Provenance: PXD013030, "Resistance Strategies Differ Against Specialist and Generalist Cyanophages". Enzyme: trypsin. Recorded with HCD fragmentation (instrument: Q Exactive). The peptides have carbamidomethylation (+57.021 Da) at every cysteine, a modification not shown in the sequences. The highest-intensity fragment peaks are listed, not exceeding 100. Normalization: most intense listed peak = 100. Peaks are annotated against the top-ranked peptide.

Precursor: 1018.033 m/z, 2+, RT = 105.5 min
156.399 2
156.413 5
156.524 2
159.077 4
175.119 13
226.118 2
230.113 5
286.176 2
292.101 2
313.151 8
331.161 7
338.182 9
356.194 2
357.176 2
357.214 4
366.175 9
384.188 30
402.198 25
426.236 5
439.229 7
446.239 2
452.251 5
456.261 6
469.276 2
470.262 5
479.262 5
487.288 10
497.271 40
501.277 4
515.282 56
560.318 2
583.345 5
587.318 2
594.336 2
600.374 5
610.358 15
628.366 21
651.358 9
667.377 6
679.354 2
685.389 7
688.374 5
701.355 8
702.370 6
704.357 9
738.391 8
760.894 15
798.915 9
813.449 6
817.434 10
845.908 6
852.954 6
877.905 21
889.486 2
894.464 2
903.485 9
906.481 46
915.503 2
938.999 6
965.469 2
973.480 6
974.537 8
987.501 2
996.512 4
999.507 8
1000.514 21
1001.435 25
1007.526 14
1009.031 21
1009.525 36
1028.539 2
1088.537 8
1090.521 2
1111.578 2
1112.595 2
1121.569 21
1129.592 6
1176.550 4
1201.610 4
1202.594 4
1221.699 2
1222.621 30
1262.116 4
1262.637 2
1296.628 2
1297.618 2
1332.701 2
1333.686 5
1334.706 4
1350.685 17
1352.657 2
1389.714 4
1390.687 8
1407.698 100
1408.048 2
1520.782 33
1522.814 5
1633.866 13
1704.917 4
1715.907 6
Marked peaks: 175.12 y1, 338.18 y2, 594.34 y5, 651.36 y6, 738.39 y7, 906.48 y9, 1007.53 y10, 1121.57 y11, 1222.62 y12, 1350.69 y13, 1407.70 y14, 704.36 y14(2+), 1520.78 y15, 760.89 y15(2+), 1633.87 y16, 817.43 y16(2+), 1704.92 y17, 852.95 y17(2+), 903.49 y18(2+), 939.00 y19(2+), 159.08 b2, 230.11 b3, 331.16 b4, 402.20 b5, 515.28 b6, 628.37 b7, 685.39 b8, 813.45 b9, 1028.54 b11, 1129.59 b12, 313.15 b4-18, 384.19 b5-18, 497.27 b6-18, 610.36 b7-18, 667.38 b8-18, 1111.58 b12-18, 487.29 a6, 600.37 a7, 1009.03 p-18(2+), 1009.53 p-17(2+), 286.18 internal-TAL, 357.18 internal-TPAS, 357.21 internal-ATAL
ID: SAATALIGQTNTPASGGAKYR
Conf.: very strong, 99%
Modified residues: none
Intensity explained: 70%